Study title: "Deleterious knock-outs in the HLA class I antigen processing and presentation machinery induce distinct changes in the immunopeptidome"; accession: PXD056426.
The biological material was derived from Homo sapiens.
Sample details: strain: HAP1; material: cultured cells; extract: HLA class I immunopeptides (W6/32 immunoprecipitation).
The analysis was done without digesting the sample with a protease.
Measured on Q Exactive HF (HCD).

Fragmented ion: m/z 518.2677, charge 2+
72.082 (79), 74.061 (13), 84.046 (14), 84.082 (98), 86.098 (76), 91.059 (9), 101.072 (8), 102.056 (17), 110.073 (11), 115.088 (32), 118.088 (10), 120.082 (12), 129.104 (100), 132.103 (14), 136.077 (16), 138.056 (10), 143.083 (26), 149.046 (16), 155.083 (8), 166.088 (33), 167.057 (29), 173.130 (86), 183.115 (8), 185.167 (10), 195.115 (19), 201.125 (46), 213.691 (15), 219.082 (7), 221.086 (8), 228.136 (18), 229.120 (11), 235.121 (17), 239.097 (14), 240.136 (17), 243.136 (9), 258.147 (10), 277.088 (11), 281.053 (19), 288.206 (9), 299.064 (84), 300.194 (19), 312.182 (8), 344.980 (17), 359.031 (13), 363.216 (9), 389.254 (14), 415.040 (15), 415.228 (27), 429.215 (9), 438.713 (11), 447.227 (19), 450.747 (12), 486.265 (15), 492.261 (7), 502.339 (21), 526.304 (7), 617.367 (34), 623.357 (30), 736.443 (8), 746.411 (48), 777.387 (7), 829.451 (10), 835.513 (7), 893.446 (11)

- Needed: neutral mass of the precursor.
  A neutral mass of 1034.521 Da follows from (m/z − 1.00728) × 2.

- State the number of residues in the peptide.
  9 amino acid residues.

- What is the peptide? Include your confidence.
  AAM[+15.9949]EDLTRL
Confidence: almost certain, 99%

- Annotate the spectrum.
  Imm-T 74.061
Imm-E-H2O 84.046
Imm-L/I 86.098
Imm-E 102.056
a2 115.088
y1 132.103
b2 143.083
y2 288.206
y3 389.254
y7-CH4SO++ 415.228
y7-NH3++ 438.713
y7++ 447.227
prec-CH4SO++ 486.265
y4 502.339
y5 617.367
y6 746.411
y7-CH4SO 829.451
y7 893.446

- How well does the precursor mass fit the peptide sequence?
  The error is +13.7 ppm, given a calculated m/z of 518.2606.

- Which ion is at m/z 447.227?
  The ion y7++ gives the peak at m/z 447.227; it corresponds to the last 7 residues (MEDLTRL), charge 2+.

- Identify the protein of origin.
  Eukaryotic translation initiation factor 3 subunit E (EIF3E, P60228), residues 184 to 192.

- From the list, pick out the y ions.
  y1, y2, y3, y4, y5, y6 and y7.